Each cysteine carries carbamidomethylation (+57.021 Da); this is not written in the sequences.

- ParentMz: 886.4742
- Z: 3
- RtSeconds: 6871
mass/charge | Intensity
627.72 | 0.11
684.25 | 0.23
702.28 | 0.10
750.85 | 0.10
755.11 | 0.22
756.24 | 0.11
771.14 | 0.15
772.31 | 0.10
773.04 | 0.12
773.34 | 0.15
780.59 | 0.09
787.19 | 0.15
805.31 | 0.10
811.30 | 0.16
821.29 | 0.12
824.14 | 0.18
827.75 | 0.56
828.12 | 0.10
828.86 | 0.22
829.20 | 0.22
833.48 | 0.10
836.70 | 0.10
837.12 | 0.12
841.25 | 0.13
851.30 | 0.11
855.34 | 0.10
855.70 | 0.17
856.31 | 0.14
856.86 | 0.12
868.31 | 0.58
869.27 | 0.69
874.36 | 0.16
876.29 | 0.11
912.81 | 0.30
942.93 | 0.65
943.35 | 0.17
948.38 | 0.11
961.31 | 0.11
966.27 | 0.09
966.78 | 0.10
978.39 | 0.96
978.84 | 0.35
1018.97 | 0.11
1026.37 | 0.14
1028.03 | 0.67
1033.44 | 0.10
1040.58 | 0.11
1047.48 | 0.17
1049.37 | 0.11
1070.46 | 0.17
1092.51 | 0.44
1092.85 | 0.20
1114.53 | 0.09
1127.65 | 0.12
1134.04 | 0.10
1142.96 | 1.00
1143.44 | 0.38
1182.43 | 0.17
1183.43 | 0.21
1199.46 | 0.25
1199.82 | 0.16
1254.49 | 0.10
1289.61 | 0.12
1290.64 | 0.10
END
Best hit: TGTITEVAIDGVFVAIGHAPATELFK
Probability correct: 99%
Chemical formula: C122H193N29O37
Calculated monoisotopic mass: 2656.4112 Da
Bond coverage: 12 of 25
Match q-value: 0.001
Neutral mass: 2656.401 Da
Order not shown by the fragments: T1-T3, I9-D10, G11-V12, F13-V14, A15-I16, G17-H18, P20-K26
Assigned peaks: y7 at 805.31, y8 at 876.29, y10 at 1070.46, y12 at 1254.49, y14(2+) at 750.85, y16(2+) at 829.20, y18(2+) at 942.93, y19(2+) at 978.39, y20(2+) at 1028.03, y21(2+) at 1092.51, y22(2+) at 1142.96, y23(2+) at 1199.82, b8 at 773.34, b7 or b14(2+) at 702.28

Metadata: Sample source (organism): Rhizobium cf. leguminosarum. Digestion enzyme: trypsin. Spectra were acquired by CID fragmentation; the instrument was LTQ Orbitrap Elite. The fragment scans are low resolution (about ±0.5 m/z).